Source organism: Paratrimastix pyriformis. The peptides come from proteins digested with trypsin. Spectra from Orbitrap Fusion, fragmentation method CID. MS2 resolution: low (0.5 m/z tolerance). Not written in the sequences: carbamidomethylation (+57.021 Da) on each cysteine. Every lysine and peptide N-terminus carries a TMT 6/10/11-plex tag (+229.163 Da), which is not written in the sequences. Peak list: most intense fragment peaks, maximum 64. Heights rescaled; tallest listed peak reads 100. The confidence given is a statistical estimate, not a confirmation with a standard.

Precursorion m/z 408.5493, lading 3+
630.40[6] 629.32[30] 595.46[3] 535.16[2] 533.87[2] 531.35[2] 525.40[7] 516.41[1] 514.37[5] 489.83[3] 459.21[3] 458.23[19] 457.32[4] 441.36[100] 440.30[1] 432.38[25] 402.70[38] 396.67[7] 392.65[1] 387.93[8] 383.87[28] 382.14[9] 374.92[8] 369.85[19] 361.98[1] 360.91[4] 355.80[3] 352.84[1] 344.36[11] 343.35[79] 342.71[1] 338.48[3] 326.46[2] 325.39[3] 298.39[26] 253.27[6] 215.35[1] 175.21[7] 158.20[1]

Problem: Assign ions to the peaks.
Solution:
175.21 → y1
343.35 → y3
458.23 → y4
595.46 → y5
298.39 → y5^2
355.80 → y6^2
457.32 → b2
514.37 → b3
629.32 → b4
383.87 → b5^2
489.83 → b7^2
525.40 → b8^2
374.92 → b5-H2O^2
402.70 → prec-H2O^3
459.21 → y4 M+1
630.40 → b4 M+1

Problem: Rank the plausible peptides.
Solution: NIGDHDPAR
How sure: 0.99

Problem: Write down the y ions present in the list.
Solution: y1, y3, y4, y5 and y6.

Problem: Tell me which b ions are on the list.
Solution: b2, b3, b4, b5, b7 and b8.

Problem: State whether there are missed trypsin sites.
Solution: The peptide contains none.

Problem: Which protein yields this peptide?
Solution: Alpha/beta-glucosidase agdc (PAPYR_7797, A0ABQ8UG69), residues 201 to 209.